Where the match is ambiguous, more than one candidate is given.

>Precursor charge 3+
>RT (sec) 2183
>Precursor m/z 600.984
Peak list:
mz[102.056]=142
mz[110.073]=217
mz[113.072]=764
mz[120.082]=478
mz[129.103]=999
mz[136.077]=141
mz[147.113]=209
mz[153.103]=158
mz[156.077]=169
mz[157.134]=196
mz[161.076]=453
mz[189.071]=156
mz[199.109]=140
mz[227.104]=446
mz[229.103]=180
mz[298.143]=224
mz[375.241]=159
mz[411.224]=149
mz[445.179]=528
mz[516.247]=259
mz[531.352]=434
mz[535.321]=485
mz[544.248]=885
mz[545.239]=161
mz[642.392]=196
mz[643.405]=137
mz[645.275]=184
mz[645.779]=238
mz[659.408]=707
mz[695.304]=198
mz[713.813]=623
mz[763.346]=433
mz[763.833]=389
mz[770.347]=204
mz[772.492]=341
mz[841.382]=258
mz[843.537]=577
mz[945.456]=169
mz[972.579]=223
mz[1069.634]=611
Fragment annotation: 102.056: immonium E, 129.103: y1-H2O, 147.113: y1, 161.076: a2, 189.071: b2, 298.143: int(PEA), 411.224: int(PEAL), 445.179: int(PMSE), 531.352: y5, 535.321: y10^2, 544.248: int(PMSEV), 642.392: y6-NH3, 659.408: y6, 772.492: y7, 843.537: y8, 972.579: y9, 1069.634: y10
Sequence: GMPMSEVPEALQTGIIK (confidence 0.99)
Elemental formula: C78H133N19O25S2 | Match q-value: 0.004 | Observed mass: 1799.930 Da

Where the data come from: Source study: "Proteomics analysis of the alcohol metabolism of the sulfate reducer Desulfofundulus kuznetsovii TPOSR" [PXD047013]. The biological source of the sample is Desulfofundulus sp. TPOSR. Sample conditions: strain: TPOSR (DSM 110707); genome: GCF_011393055.1; material: cells; time: mid-exponential phase. Enzyme: trypsin. Fragmentation: HCD; instrument: Orbitrap Exploris 480.